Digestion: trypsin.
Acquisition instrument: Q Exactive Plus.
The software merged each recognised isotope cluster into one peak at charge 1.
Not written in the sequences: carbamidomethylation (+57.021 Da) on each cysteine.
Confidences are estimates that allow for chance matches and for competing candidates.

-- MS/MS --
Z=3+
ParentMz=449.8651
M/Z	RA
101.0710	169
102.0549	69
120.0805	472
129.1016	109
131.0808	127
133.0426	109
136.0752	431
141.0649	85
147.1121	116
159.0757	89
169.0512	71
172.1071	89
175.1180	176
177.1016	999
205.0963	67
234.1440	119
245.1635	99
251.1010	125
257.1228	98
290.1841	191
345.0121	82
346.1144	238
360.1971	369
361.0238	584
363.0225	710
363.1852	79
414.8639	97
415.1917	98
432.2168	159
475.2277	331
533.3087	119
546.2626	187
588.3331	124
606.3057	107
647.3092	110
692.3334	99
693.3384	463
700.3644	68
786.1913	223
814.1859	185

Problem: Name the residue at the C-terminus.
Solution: Arginine (R).

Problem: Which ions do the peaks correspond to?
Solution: imm(Q) at 101.0710, a2 at 131.0808, imm(Y) at 136.0752, b2-H2O at 141.0649, b2 at 159.0757, y1 at 175.1180, y3 at 360.1971, y4 at 475.2277, y5 at 546.2626, y6 at 647.3092

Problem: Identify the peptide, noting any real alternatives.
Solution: {"GTDYTYTADGQR": "secure, 99%"}

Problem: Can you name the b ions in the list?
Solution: b2.